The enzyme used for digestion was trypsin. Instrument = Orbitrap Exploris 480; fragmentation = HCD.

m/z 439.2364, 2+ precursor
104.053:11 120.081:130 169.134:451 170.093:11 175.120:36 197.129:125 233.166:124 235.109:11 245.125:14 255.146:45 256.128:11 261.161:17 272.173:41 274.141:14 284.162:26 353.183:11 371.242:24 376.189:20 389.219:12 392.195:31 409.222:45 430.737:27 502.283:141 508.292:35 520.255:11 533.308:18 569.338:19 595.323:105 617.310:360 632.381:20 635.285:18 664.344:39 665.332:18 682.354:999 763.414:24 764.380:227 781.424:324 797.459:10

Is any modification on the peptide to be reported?
No modification to report.

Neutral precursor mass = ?
Computed: 876.458 Da. Method: (m/z − 1.00728) × 2.

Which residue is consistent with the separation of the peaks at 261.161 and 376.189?
The match is aspartate (D): gap 115.028, residue mass 115.027.

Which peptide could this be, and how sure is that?
IFDMVPR [secure]

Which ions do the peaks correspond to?
immonium M 104.053; immonium F 120.081; y1+ 175.120; a2+ 233.166; y2-NH3+ 255.146; b2+ 261.161; y2+ 272.173; y3+ 371.242; b3+ 376.189; y4+ 502.283; y5+ 617.310; y6+ 764.380